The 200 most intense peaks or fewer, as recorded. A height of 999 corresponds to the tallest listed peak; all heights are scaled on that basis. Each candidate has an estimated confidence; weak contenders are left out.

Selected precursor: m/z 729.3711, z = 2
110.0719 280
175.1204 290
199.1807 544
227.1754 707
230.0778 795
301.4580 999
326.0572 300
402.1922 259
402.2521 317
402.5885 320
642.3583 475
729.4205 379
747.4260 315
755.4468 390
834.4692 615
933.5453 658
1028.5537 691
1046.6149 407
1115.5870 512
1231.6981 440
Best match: DNLSSWLEQLPR
Conf.: 99%
Mods: none | Calculated mass: 1456.7310 Da | Precursor error: -2.3 ppm | Matched intensity: 33% | Backbone bonds with an ion: 6 of 11 | Observed mass: 1456.728 Da | Residues whose order the peaks leave open: D1-N2, S5-W6, E8-P11
Peak annotations: b2 = 230.0778 | y8 = 1028.5537 | y9 = 1115.5870 | y5 = 642.3583 | y6 = 755.4468 | y1 = 175.1204

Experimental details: Material from Sus scrofa domesticus was analysed. Protease used: trypsin. Instrument used: Q Exactive HF. Fragmentation used: HCD.